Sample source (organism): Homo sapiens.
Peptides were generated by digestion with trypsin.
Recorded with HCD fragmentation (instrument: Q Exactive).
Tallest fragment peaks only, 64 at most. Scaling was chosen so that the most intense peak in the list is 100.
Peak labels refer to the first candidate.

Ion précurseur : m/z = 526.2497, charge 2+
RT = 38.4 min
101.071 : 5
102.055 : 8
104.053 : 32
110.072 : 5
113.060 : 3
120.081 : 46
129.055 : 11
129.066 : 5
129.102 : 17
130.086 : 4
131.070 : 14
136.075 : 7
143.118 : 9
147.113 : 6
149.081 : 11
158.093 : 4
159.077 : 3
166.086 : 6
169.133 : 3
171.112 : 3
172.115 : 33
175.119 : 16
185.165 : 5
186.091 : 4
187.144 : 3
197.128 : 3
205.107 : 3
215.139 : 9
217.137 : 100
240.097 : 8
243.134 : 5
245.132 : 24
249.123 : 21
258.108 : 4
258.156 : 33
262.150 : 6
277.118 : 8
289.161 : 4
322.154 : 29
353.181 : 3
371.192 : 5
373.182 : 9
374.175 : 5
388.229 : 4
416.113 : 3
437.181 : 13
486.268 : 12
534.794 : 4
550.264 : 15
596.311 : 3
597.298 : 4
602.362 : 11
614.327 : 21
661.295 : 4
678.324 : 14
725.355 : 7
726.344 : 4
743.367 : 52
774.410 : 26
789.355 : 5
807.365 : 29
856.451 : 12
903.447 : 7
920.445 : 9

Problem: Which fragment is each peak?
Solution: 175.119 [y1], 322.154 [y2], 437.181 [y3], 550.264 [y4], 678.324 [y5], 807.365 [y6], 920.445 [y7], 245.132 [b2], 374.175 [b3], 158.093 [y1-NH3], 258.156 [y2-CH4SO], 373.182 [y3-CH4SO], 486.268 [y4-CH4SO], 614.327 [y5-CH4SO], 661.295 [y5-NH3], 743.367 [y6-CH4SO], 789.355 [y6-H2O], 856.451 [y7-CH4SO], 217.137 [a2], 353.181 [internal LEQ-H2O], 371.192 [internal LEQ], 101.071 [immonium Q], 102.055 [immonium E], 104.053 [immonium M]

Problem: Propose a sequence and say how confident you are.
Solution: MLEQLDM(+15.99)R
Certainty: 99%

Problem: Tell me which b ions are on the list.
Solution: b2 and b3.

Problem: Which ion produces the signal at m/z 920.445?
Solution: Ion y7 is the peak at m/z 920.445: the last 7 residues (LEQLDMR), charge 1+.

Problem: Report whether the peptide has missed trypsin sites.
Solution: No site was missed.